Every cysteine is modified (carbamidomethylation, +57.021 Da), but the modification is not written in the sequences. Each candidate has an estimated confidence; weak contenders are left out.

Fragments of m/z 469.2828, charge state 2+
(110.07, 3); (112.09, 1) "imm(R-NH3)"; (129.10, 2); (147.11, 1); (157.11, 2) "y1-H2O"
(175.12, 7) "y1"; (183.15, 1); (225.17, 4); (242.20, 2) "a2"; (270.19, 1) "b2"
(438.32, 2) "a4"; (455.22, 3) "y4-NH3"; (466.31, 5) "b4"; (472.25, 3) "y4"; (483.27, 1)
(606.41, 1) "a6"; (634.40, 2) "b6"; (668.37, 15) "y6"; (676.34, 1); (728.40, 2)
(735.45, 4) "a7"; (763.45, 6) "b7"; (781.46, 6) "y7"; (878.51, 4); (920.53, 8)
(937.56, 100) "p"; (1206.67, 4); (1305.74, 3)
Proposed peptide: RIPVPAER (0.99)
Modifications: none
Elemental formula: C41H72N14O11
Bonds covered: 5 of 7
Precursor neutral mass: 936.551 Da
Order taken from the database: P3-V4, P5-A6

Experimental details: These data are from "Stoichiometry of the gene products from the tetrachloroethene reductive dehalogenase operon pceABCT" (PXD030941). Peptides were produced with trypsin as the protease. Which instrument? Orbitrap Exploris 480.